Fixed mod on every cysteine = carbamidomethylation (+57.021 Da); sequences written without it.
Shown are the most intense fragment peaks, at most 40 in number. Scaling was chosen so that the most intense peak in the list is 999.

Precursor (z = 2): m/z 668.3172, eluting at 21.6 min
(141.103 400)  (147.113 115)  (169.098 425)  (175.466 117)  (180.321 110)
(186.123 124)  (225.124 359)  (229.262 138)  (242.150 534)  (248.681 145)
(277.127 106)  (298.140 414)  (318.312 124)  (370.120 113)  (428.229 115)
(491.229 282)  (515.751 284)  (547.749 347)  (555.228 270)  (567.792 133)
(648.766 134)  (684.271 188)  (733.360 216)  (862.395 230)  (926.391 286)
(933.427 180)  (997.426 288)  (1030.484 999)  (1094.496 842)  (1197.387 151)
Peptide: LQPAEIETCM(+15.99)K
Certainty: 99%
PTMs: oxidation on M10
Molecular formula: C55H94N14O20S2
Precursor error: -0.9 ppm
Explained intensity: 81%
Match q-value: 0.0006
Measured neutral mass: 1334.620 Da
Residues the ladder does not order: L1-Q2, E5-I6, T8-M10
Annotation: 141.103 is int. PA-CO, 147.113 is y1, 169.098 is int. PA, 225.124 is b2-NH3, 242.150 is b2, 277.127 is y2-NH3, 298.140 is int. PAE, 491.229 is y4-CH4SO, 515.751 is y9-CH4SO 2+, 547.749 is y9 2+, 555.228 is y4, 684.271 is y5, 733.360 is y6-CH4SO, 862.395 is y7-CH4SO, 926.391 is y7, 997.426 is y8, 1030.484 is y9-CH4SO, 1094.496 is y9

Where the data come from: The sample: organism: Plasmodium falciparum. Enzyme: trypsin. Fragmentation by HCD.